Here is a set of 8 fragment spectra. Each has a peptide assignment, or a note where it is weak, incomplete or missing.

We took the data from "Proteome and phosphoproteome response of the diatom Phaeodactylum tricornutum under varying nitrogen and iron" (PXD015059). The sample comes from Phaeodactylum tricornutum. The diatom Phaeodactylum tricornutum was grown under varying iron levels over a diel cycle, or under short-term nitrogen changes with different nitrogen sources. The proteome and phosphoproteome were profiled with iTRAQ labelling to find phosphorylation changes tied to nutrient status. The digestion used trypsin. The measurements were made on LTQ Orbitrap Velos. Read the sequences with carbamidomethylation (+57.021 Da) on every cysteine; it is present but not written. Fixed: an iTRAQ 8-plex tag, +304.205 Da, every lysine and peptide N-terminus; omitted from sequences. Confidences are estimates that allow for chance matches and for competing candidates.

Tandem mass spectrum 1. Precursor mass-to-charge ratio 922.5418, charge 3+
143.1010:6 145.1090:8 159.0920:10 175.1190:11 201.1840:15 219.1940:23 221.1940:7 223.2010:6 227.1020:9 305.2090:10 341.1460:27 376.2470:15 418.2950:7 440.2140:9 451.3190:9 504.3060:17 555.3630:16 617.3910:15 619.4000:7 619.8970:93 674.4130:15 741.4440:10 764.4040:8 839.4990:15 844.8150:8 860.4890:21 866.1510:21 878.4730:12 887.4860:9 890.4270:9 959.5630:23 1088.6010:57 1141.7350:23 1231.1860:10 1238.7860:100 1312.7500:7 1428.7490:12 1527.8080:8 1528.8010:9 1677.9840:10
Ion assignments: 1238.7860: y9; 619.8970: y9^2; 1088.6010: b7; 341.1460: int. PEN; 959.5630: b6; 1141.7350: y8; 860.4890: b5; 504.3060: b2; 555.3630: y5; 376.2470: b1; 674.4130: b4; 617.3910: b3; 839.4990: y13^2; 1428.7490: b10; 175.1190: y1; 1231.1860: b18-17^2; 1677.9840: y13; 159.0920: imm. W; 440.2140: int. PENV; 1528.8010: b11+i; 227.1020: int. EP; 1527.8080: b11
ID: AQIGWVEPENVPPGKPGLLR
Confidence in the match: confident
Precursor error: +6.7 ppm | Intensity explained: 74% | Organism: Phaeodactylum tricornutum | Neutral mass: 2764.604 Da | Residues whose order the peaks leave open: P8-N10, P13-K15, P16-L19

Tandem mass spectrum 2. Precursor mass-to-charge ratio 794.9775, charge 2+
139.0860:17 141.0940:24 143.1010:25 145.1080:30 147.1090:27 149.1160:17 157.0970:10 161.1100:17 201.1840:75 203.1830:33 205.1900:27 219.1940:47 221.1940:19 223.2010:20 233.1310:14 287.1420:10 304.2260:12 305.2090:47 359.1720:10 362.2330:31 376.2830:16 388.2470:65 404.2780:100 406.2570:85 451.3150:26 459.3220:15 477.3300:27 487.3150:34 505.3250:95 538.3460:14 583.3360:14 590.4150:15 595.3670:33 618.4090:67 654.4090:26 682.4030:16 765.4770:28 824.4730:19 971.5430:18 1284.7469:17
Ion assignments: 505.3250: b2; 406.2570: b1; 618.4090: b3; 305.2090: intact tag; 487.3150: b2-18; 595.3670: y3; 765.4770: b4; 477.3300: a2; 451.3150: y1; 824.4730: y5; 971.5430: y6; 590.4150: a3; 538.3460: y2
ID: TVIFTQGSK
Confidence in the match: confident
Precursor error: -2.6 ppm | Intensity explained: 41% | Organism: Phaeodactylum tricornutum | Neutral mass: 1587.940 Da | Residues whose order the peaks leave open: T5-Q6

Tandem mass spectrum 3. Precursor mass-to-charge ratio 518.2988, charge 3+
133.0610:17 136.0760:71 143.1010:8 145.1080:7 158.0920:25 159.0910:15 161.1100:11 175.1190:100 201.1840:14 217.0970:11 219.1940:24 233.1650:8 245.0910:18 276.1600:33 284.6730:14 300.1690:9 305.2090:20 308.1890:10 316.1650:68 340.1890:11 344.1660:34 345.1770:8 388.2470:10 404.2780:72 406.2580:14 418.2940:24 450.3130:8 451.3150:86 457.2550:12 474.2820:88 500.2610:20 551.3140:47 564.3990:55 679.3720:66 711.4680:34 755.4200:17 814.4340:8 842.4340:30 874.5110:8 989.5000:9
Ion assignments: 451.3150: y1; 404.2780: b1; 136.0760: imm. Y; 679.3720: b3; 564.3990: y2; 551.3140: b2; 711.4680: y3; 842.4340: b4; 305.2090: intact tag; 989.5000: b5; 814.4340: a4
ID: VM[Oxidation]QYFIK
Confidence in the match: fairly confident
Precursor error: -12.8 ppm | Intensity explained: 44% | Organism: Phaeodactylum tricornutum | Neutral mass: 1551.875 Da | Residues whose order the peaks leave open: none

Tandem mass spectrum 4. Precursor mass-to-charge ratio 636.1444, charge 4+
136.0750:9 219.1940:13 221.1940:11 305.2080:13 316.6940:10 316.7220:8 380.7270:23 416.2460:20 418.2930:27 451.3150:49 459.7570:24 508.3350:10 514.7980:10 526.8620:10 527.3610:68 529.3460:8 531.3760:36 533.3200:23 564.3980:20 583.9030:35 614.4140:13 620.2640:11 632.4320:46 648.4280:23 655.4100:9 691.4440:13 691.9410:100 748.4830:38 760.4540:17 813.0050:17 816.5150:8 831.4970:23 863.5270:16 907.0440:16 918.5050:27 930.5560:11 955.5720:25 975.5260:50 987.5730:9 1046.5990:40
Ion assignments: 691.9410: y7^2; 527.3610: y4^2; 451.3150: y1; 632.4320: b3; 1046.5990: b7; 748.4830: y8^2; 531.3760: b2; 583.9030: y5^2; 418.2930: b1; 955.5720: y12^2; 648.4280: y6^2; 564.3980: y2; 813.0050: y9^2; 863.5270: y10^2; 907.0440: y11^2; 614.4140: b3-18; 816.5150: b5
ID: LITPSTEISELGKLK
Confidence in the match: confident
Precursor error: -2.8 ppm | Intensity explained: 61% | Organism: Phaeodactylum tricornutum | Neutral mass: 2540.548 Da | Residues whose order the peaks leave open: G12-K13

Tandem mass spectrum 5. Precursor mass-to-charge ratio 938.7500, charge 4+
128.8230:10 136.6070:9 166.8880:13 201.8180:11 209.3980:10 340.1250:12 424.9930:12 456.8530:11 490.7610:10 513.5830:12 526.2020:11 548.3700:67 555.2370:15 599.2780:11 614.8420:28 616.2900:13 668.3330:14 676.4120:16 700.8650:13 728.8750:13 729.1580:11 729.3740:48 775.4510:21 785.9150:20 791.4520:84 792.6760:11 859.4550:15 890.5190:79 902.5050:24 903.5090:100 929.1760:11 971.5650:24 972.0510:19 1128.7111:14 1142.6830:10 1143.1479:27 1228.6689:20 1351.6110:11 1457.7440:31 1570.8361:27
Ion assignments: 903.5090: b5; 548.3700: y2; 1457.7440: b11; 1570.8361: b12; 775.4510: b4; 1228.6689: b8; 555.2370: int. PDIDGG
ID: DLLEQPDIDGGLIGGASLTADFFNVVNGAPK
Confidence in the match: tentative
Neutral mass: 3750.971 Da

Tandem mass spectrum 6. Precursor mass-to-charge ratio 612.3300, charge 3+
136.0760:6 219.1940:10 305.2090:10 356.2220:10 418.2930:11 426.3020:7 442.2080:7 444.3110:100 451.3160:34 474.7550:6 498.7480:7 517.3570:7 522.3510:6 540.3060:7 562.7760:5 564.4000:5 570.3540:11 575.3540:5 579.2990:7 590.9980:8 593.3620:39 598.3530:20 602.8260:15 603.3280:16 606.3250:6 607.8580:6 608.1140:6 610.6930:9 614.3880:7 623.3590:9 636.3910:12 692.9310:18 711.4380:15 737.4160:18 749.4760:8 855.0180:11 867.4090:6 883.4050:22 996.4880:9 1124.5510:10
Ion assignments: 451.3160: y1; 598.3530: y2; 711.4380: y3; 1124.5510: b7; 356.2220: y3^2; 996.4880: b6; 590.9980: precursor-64^3; 606.3250: precursor-18^3
ID: GWTEAM[Oxidation]QLM[Oxidation]K
Confidence in the match: fairly confident
Precursor error: +5.6 ppm | Intensity explained: 21% | Organism: Phaeodactylum tricornutum | Neutral mass: 1833.968 Da | Residues whose order the peaks leave open: G1-M6

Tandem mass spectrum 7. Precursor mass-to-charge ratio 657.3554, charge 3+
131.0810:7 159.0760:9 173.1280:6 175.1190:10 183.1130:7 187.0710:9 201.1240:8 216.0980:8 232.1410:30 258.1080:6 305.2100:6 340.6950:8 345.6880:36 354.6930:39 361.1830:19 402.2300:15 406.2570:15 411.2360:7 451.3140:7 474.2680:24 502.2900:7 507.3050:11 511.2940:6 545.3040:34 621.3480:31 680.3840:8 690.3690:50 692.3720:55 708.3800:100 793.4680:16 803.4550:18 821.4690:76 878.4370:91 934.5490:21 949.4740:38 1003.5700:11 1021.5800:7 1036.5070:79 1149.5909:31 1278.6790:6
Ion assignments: 708.3800: b4; 878.4370: y8; 1036.5070: y10; 821.4690: b5; 692.3720: y6; 690.3690: b4-18; 949.4740: y9; 545.3040: y5; 621.3480: b3; 1149.5909: y11; 232.1410: y2; 474.2680: y4; 934.5490: b6; 361.1830: y3; 803.4550: b5-18; 793.4680: a5; 406.2570: b1; 1003.5700: b7-18; 507.3050: b2; 175.1190: y1; 159.0760: int. SA; 187.0710: int. GE; 680.3840: a4; 216.0980: int. TN; 201.1240: int. SL; 1021.5800: b7; 131.0810: int. SA-28; 183.1130: int. SL-18; 305.2100: intact tag; 1278.6790: b10; 173.1280: int. SL-28; 258.1080: int. AGE
ID: TTNSLLSAGEFALEGR
Confidence in the match: confident
Precursor error: +1.0 ppm | Intensity explained: 87% | Organism: Phaeodactylum tricornutum | Neutral mass: 1969.044 Da | Residues whose order the peaks leave open: G9-E10

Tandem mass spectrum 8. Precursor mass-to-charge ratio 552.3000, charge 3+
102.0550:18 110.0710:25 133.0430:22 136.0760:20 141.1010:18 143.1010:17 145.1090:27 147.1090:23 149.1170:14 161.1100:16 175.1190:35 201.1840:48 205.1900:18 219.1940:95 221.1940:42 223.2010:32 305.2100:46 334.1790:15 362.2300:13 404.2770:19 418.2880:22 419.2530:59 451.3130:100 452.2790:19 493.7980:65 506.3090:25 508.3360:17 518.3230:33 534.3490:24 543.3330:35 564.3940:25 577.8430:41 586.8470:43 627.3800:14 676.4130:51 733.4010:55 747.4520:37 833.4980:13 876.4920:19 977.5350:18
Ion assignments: 419.2530: b1; 676.4130: y6; 305.2100: intact tag; 747.4520: y7; 175.1190: y1; 518.3230: b2; 506.3090: y4; 133.0430: imm. C(cam); 876.4920: y8; 102.0550: imm. E; 977.5350: y9
ID: NVCTEAGLFAIR
Confidence in the match: confident
Precursor error: -2.0 ppm | Intensity explained: 28% | Organism: Phaeodactylum tricornutum | Neutral mass: 1653.878 Da | Residues whose order the peaks leave open: G7-L8, F9-I11